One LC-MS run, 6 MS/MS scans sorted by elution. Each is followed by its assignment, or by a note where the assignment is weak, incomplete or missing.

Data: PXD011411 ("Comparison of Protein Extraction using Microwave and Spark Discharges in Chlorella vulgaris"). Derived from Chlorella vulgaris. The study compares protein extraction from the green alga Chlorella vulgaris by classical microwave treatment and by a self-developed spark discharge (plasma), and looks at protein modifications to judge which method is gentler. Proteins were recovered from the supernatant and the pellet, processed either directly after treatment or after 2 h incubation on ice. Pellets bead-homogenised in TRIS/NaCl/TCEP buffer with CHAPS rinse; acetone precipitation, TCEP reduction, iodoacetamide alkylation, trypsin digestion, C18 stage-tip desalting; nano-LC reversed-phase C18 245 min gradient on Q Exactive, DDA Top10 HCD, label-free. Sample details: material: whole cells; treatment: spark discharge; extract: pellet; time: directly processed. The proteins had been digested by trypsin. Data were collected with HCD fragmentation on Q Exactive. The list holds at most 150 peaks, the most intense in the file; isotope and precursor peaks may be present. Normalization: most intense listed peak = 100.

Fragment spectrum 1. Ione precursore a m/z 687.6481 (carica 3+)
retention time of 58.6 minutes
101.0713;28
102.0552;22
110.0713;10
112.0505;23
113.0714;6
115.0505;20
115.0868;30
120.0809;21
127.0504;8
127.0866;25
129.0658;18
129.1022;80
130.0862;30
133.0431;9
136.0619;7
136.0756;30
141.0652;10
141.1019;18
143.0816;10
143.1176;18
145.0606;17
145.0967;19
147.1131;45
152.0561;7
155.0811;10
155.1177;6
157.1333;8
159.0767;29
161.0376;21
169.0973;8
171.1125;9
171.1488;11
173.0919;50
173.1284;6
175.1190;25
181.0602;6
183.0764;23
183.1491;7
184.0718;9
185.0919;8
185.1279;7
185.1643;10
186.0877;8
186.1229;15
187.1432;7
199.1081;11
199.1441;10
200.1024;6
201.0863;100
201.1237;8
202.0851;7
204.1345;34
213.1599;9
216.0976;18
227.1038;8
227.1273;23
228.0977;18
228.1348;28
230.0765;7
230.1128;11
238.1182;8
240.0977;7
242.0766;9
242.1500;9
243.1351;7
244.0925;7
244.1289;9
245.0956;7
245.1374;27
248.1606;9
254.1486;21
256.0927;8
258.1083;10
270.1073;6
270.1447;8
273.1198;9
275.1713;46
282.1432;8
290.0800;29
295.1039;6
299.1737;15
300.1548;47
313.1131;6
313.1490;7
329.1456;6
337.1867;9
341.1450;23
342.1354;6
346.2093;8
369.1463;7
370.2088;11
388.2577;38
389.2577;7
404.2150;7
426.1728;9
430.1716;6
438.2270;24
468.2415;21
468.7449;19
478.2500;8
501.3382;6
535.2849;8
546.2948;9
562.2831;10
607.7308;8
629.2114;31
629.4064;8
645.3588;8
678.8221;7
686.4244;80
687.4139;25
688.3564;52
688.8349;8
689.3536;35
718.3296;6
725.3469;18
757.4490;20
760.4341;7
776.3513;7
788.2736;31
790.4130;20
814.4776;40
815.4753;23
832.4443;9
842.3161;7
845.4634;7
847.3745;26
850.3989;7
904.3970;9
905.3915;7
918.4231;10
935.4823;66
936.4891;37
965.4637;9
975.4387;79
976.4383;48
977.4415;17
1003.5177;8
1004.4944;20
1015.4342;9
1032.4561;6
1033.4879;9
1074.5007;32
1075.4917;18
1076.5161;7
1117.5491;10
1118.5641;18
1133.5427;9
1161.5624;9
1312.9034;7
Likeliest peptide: TGGGGGGGGDDAGGN(deam)GTGAGGAILAGK as its M+1 isotope
Certainty: fairly high, 90%
Fragment ions:
mz,ion
147.11,y1+
204.13,y2+
275.17,y3+
388.26,y4+
501.34,y5+
629.41,y7+
757.45,y9+
814.48,y10+
159.08,b2+
216.10,b3+
273.12,b4+
788.27,b11+
129.10,y1-H2O+
130.09,y1-NH3+
186.12,y2-H2O+
535.28,y13-H2O++
141.07,b2-H2O+
426.17,b7-H2O+
389.26,y4+ isotope
815.48,y10+ isotope

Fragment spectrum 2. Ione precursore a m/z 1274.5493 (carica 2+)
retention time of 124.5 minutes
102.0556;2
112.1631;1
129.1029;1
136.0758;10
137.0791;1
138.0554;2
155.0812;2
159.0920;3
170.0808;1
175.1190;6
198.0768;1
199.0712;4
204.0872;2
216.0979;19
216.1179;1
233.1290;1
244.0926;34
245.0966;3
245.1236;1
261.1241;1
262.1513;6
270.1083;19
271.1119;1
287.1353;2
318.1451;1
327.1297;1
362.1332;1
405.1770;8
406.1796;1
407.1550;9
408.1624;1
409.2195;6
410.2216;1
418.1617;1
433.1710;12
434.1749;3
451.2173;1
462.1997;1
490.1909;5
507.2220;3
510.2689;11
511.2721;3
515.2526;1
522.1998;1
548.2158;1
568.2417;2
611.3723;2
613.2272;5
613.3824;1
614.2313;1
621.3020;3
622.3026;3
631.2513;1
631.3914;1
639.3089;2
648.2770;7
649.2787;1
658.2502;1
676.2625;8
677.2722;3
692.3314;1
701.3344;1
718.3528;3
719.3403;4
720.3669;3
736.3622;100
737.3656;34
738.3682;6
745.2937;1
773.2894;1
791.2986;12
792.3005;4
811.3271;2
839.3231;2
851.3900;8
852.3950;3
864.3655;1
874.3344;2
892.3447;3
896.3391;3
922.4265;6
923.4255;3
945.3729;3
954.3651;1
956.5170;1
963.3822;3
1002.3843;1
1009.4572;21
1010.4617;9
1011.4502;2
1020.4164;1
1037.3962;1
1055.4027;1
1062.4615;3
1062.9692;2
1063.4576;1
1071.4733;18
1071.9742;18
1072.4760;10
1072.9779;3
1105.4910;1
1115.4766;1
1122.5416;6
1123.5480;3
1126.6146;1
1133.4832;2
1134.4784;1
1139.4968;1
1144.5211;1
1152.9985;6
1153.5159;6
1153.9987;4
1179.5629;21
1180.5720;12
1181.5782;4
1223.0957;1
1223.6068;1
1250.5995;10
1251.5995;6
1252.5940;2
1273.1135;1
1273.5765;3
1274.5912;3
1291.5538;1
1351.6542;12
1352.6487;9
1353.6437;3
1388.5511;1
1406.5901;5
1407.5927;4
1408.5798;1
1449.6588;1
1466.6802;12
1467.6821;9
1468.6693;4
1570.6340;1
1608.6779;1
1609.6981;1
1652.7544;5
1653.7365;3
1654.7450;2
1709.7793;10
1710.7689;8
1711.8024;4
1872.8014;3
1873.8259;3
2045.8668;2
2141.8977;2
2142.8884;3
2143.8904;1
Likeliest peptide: (cam)-GEYPGDYGWDTAGLSADPETFSR
Certainty: medium, 65%
Not ruled out: GE(cam)YPGDYGWDTAGLSADPETFSR (very low, 5%); something unlisted (very low, 30%)
Fragment ions (first sequence):
mz,ion
175.12,y1+
262.15,y2+
409.22,y3+
510.27,y4+
639.31,y5+
736.36,y6+
851.39,y7+
922.43,y8+
1009.46,y9+
1122.54,y10+
1179.56,y11+
1250.60,y12+
1351.65,y13+
1466.68,y14+
1652.75,y15+
1709.78,y16+
1071.47,y20++
1153.00,y21++
244.09,b2+
407.16,b3+
676.26,b6+
839.32,b7+
896.34,b8+
245.12,y2-NH3+
621.30,y5-H2O+
718.35,y6-H2O+
719.34,y6-NH3+
1449.66,y14-NH3+
1062.46,y20-H2O++
658.25,b6-H2O+
216.10,a2+
811.33,a7+
155.08,int PG
233.13,int YP-CO
261.12,int YP
270.11,int PGD
318.15,int YPG
433.17,int YPGD
490.19,int PGDYG
522.20,int DYGW
102.06,immonium E
136.08,immonium Y
159.09,immonium W
137.08,immonium Y isotope
245.10,b2+ isotope
271.11,int PGD isotope
408.16,b3+ isotope
410.22,y3+ isotope
434.17,int YPGD isotope
511.27,y4+ isotope
677.27,b6+ isotope
737.37,y6+ isotope
738.37,y6+ 2nd isotope
852.40,y7+ isotope
923.43,y8+ isotope
1010.46,y9+ isotope
1062.97,y20-H2O++ isotope
1071.97,y20++ isotope
1072.48,y20++ 2nd isotope
1072.98,y20++ 3rd isotope
1123.55,y10+ isotope
1180.57,y11+ isotope
1181.58,y11+ 2nd isotope
1251.60,y12+ isotope
1252.59,y12+ 2nd isotope
1352.65,y13+ isotope
1353.64,y13+ 2nd isotope
1467.68,y14+ isotope
1710.77,y16+ isotope

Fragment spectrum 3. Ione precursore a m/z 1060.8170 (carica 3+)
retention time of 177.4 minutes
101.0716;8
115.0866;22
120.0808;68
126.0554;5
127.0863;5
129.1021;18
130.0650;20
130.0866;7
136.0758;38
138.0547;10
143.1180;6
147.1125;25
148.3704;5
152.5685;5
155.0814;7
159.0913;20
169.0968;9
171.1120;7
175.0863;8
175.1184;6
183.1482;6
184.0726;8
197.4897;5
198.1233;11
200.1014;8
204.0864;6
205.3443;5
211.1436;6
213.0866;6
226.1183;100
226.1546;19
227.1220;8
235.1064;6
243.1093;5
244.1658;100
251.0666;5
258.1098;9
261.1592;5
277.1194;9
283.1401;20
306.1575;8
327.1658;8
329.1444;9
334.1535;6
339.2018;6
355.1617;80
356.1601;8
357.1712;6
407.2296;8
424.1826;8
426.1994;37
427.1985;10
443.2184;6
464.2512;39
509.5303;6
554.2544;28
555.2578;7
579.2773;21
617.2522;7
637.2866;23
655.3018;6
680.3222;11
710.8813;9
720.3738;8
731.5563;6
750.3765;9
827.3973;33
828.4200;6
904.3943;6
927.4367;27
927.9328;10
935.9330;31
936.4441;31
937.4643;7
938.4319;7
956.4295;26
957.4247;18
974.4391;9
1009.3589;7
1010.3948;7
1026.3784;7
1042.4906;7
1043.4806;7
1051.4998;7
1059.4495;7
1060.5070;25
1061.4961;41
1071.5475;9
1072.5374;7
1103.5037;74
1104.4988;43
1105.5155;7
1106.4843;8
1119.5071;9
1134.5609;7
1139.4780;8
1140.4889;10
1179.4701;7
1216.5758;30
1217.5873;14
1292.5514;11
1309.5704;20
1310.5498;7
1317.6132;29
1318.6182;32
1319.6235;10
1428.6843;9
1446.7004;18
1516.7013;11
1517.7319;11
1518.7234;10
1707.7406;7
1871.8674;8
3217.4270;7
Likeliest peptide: FWGDDYNQLGLPQEAQ(deam)TLFEFTDGYPK
Certainty: fairly high, 90%
Mass error: -3.4 ppm
Fragment ions:
mz,ion
147.11,y1+
244.17,y2+
407.23,y3+
464.25,y4+
579.28,y5+
680.32,y6+
827.40,y7+
956.43,y8+
1103.50,y9+
1216.58,y10+
1317.61,y11+
1446.70,y12+
1517.73,y13+
1871.87,y16+
334.15,b2+
1026.38,b8+
1139.48,b9+
1309.57,b11+
129.10,y1-H2O+
130.09,y1-NH3+
226.15,y2-H2O+
938.43,y8-H2O+
1428.68,y12-H2O+
927.44,y16-H2O++
1009.36,b8-NH3+
1179.47,b10-NH3+
1292.55,b11-NH3+
1516.70,b13-H2O+
306.16,a2+
143.12,int LG-CO
171.11,int LG
183.15,int LP-CO
198.12,int PQ-CO
211.14,int LP
226.12,int PQ
243.11,int NQ
258.11,int QE
261.16,int LF
277.12,int FE
329.14,int QEA
339.20,int LPQ
355.16,int PQE
426.20,int PQEA
101.07,immonium Q
120.08,immonium F
136.08,immonium Y
159.09,immonium W
227.12,int PQ isotope
427.20,int PQEA isotope
927.93,y16-H2O++ isotope
957.42,y8+ isotope
1104.50,y9+ isotope
1140.49,b9+ isotope
1217.59,y10+ isotope
1318.62,y11+ isotope
1319.62,y11+ 2nd isotope
1518.72,y13+ isotope

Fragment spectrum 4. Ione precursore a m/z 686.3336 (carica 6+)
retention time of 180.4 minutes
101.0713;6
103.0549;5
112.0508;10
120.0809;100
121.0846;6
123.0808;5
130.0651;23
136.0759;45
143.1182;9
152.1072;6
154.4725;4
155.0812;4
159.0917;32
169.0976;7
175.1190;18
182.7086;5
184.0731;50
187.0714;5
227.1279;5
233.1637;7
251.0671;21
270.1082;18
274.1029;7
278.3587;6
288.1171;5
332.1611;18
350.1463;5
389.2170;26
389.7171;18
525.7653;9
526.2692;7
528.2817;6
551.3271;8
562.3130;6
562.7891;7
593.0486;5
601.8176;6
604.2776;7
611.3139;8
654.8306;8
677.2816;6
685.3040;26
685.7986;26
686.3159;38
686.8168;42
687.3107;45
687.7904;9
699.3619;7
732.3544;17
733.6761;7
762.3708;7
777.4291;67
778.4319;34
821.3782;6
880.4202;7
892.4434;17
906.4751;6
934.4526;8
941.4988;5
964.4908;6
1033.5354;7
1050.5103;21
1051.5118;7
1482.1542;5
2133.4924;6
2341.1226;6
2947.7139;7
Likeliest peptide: FLGPFSDGLVPAYLTGEFPGDYGWDTSGLSADPETFKR as its M+3 isotope
Certainty: fairly high, 90%
Fragment ions:
mz,ion
175.12,y1+
551.33,y4+
777.43,y6+
389.22,y6++
892.44,y7+
1050.51,y9+
525.77,y9++
762.37,y14++
733.68,y20+++
562.31,b5+
821.38,b8+
934.45,b9+
1033.54,b10+
601.82,y11-H2O++
1482.15,y27-NH3++
233.16,a2+
906.48,a9+
155.08,int GP
169.10,int PA
187.07,int GE
270.11,int PGD
274.10,int SAD
288.12,int TGE
332.16,int PFS
120.08,immonium F
136.08,immonium Y
159.09,immonium W
121.08,immonium F isotope
389.72,y6++ isotope
526.27,y9++ isotope
778.43,y6+ isotope
1051.51,y9+ isotope

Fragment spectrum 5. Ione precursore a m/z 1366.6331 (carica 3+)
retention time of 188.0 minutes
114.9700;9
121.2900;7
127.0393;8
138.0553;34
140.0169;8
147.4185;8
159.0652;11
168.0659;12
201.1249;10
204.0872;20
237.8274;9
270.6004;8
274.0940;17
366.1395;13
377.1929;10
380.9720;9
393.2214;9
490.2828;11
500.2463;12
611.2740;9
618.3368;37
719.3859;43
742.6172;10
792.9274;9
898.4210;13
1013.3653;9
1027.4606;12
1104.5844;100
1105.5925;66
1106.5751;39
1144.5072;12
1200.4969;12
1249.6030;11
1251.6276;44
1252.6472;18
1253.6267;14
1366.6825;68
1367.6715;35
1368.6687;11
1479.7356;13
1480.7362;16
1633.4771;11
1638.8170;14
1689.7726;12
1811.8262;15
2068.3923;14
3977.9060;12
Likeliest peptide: SLGQNPTEAELQDM(ox)INEVDADGN(deam)GTIDFPEFIQLMAR as its M+2 isotope
Certainty: low, 45%
Not ruled out: SLGQNPTEAELQDM(ox)IN(deam)EVDADGNGTIDFPEFIQLMAR as its M+2 isotope (very low, 10%); something unlisted (low, 45%)
Fragment ions (first sequence):
mz,ion
377.19,y3+
490.28,y4+
618.34,y5+
1104.58,y9+
1251.63,y10+
1479.74,y12+
201.12,b2+
500.25,b5+
898.42,b9+
1027.46,b10+
1105.59,y9+ isotope
1480.74,y12+ isotope

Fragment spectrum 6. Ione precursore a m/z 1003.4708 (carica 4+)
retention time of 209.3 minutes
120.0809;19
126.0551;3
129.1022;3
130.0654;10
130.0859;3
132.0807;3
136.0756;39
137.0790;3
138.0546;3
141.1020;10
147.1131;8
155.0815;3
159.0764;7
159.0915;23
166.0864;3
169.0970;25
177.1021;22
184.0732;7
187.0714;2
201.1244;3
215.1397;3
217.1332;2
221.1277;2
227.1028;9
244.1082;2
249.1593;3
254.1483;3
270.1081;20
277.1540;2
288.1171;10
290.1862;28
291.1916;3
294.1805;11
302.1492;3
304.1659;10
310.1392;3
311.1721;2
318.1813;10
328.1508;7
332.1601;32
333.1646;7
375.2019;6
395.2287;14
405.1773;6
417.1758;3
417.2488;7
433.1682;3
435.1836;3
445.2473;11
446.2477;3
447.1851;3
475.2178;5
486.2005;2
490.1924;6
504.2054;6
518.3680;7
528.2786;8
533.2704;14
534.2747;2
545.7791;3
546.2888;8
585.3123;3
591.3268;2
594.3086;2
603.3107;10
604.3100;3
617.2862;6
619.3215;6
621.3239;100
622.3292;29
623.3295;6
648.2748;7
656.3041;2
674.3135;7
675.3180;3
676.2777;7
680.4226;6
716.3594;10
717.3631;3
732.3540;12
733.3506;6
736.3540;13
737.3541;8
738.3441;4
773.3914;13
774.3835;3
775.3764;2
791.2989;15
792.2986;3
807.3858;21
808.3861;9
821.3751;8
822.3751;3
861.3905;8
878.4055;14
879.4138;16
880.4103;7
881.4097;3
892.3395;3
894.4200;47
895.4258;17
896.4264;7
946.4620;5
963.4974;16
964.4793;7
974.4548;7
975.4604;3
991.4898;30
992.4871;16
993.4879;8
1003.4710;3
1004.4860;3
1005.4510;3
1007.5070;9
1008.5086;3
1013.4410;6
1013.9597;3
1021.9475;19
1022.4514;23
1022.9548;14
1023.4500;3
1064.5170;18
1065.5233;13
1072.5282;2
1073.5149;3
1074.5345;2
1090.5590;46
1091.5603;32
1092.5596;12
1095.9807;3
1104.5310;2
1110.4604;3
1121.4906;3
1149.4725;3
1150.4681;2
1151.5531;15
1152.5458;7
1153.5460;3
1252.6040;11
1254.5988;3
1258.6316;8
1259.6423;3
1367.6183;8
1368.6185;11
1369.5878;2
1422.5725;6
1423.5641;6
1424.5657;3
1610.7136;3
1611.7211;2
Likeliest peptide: (cam)-FLGPFSDGLVPAYLTGEFPGDYGWDTSGLSADPETFK
Certainty: medium, 65%
Not ruled out: something unlisted (very low, 35%)
Fragment ions:
mz,ion
147.11,y1+
294.18,y2+
395.23,y3+
621.32,y5+
736.35,y6+
807.39,y7+
894.42,y8+
1007.51,y9+
1064.52,y10+
1151.55,y11+
1252.60,y12+
1367.62,y13+
1610.71,y15+
1021.95,y19++
318.18,b2+
375.20,b3+
619.32,b5+
821.38,b7+
878.41,b8+
991.49,b9+
1090.56,b10+
1258.63,b12+
129.10,y1-H2O+
130.09,y1-NH3+
277.15,y2-NH3+
603.31,y5-H2O+
1013.44,y19-NH3++
1368.62,y25-NH3++
1072.53,b10-H2O+
177.10,a1+
290.19,a2+
591.33,a5+
963.50,a9+
1003.47,parent++++
141.10,int PA-CO
155.08,int GP
159.08,int TG
169.10,int PA
187.07,int GE
201.12,int LS
215.14,int LT
227.10,int PE
244.11,int GW
270.11,int PGD
288.12,int TGE
302.15,int GPF
310.14,int PET-H2O
328.15,int PET
332.16,int PFS
417.18,int FPGD
433.17,int PGDY
435.18,int TGEF
445.25,int PAYL
447.19,int PFSD
475.22,int PETF
490.19,int WDTS
504.21,int PFSDG
546.29,int PAYLT
120.08,immonium F
136.08,immonium Y
159.09,immonium W
137.08,immonium Y isotope
291.19,a2+ isotope
333.16,int PFS isotope
446.25,int PAYL isotope
604.31,y5-H2O+ isotope
622.33,y5+ isotope
623.33,y5+ 2nd isotope
737.35,y6+ isotope
808.39,y7+ isotope
822.38,b7+ isotope
895.43,y8+ isotope
896.43,y8+ 2nd isotope
992.49,b9+ isotope
993.49,b9+ 2nd isotope
1008.51,y9+ isotope
1022.45,y19++ isotope
1022.95,y19++ 2nd isotope
1023.45,y19++ 3rd isotope
1065.52,y10+ isotope
1091.56,b10+ isotope
1092.56,b10+ 2nd isotope
1259.64,b12+ isotope
1611.72,y15+ isotope